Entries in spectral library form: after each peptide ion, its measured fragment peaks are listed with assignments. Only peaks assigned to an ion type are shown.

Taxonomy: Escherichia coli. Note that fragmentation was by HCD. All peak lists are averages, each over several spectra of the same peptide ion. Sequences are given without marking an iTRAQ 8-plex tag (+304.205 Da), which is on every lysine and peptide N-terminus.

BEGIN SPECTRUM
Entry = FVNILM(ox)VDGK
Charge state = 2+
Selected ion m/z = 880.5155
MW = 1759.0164
#mass/charge	I	label
305.212	56	whole tag
424.288	23	a1
440.283	11	int(VNIL)
451.322	43	y1
452.281	100	b1
508.342	73	y2
523.359	14	a2
551.352	38	b2
623.370	24	y3
665.396	69	b3
722.439	14	y4
750.484	19	a4
778.482	50	b4
805.478	15	y5-CH4SO
848.524	45	p-CH4SO(2+)
918.557	15	y6-CH4SO
974.612	14	b6-CH4SO
1145.675	11	y8-CH4SO
1244.750	11	y9-CH4SO
END SPECTRUM
How sure: confident, 99%

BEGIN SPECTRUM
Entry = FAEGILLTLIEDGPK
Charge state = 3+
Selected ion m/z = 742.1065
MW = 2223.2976
#mass/charge	I	label
102.056	15	immonium E
187.146	15	int(LT-CO)
197.130	20	int(LT-H2O)
199.182	18	int(IL-CO)
215.141	24	int(LT)
227.177	11	int(IL)
243.136	9	int(IE)
274.690	12	y2(2+)
305.211	20	whole tag
451.319	45	y1
523.320	12	b2
548.373	37	y2
605.395	53	y3
652.363	15	b3
709.386	56	b4
720.422	24	y4
794.475	14	a5
822.471	100	b5
831.453	11	y5-H2O
849.466	24	y5
935.555	59	b6
962.550	14	y6
1048.640	14	b7
1131.678	35	b8-H2O
1149.683	9	b8
END SPECTRUM
How sure: confident, 99%

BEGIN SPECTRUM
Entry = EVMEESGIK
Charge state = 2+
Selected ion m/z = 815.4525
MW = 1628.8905
#mass/charge	I	label
305.212	25	whole tag
406.261	12	a1
434.254	100	b1
451.318	49	y1
505.330	11	a2
533.327	38	b2
664.371	13	b3
708.461	16	y4
793.407	17	b4
806.466	11	p-H2O(2+)
922.455	16	b5
1066.510	16	b7
1097.573	6	y7
1179.590	14	b8
1196.651	12	y8
END SPECTRUM
How sure: confident, 99%

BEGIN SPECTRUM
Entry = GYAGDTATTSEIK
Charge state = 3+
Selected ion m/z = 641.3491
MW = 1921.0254
#mass/charge	I	label
102.056	10	immonium E
136.077	8	immonium Y
244.094	9	int(AGD)
305.212	20	whole tag
362.234	21	b1
451.319	100	y1
497.304	12	a2
525.300	38	b2
564.404	50	y2
596.336	27	b3
653.357	13	b4
693.447	14	y3
768.384	48	b5
780.479	20	y4
851.425	20	b6-H2O
869.432	23	b6
881.521	9	y5
940.472	24	b7
1023.507	11	b8-H2O
END SPECTRUM
How sure: confident, 99%

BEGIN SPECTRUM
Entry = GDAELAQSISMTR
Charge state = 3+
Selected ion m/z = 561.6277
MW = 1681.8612
#mass/charge	I	label
101.072	16	immonium Q
102.055	27	immonium E
104.053	4	immonium M
158.093	7	y1-NH3
173.129	10	int(SI-CO)
175.119	27	y1
183.077	4	int(AE-H2O)
200.103	8	int(AQ)
201.087	4	int(AE)
201.124	5	int(SI)
259.140	13	y2-NH3
276.167	6	y2
305.210	12	whole tag
362.231	9	b1
402.706	5	y7-H2O(2+)
407.208	7	y3
477.261	40	b2
494.240	34	y4
548.296	30	b3
607.325	17	y5
649.344	13	a4
676.340	8	y6-H2O
677.339	100	b4
694.357	38	y6
762.428	5	a5
790.424	26	b5
804.401	5	y7-H2O
805.391	11	y7-NH3
822.415	22	y7
861.459	10	b6
876.429	4	y8-NH3
893.451	15	y8
END SPECTRUM
How sure: confident, 99%